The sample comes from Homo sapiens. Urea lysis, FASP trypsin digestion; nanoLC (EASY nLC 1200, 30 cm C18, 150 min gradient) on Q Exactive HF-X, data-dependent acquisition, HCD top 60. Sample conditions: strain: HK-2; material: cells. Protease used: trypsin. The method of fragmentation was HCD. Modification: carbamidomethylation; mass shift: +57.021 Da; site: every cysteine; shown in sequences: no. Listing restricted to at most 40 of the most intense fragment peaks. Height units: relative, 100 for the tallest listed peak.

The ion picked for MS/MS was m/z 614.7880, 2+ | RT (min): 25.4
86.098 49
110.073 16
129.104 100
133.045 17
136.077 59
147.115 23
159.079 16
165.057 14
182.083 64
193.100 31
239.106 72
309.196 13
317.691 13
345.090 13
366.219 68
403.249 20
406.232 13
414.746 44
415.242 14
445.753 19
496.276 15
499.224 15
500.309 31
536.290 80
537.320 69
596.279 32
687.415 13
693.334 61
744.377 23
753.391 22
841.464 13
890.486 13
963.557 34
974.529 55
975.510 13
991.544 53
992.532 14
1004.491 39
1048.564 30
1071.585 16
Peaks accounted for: 86.10 (immonium L/I) | 129.10 (y1-H2O) | 133.05 (immonium C(cam)) | 147.12 (y1) | 345.09 (b3-H2O) | 406.23 (y4) | 753.39 (y7)
Assignment: DSCIEAFGTTK
Estimated probability: 60%
Also possible: something else (40%)
Observed mass: 1227.561 Da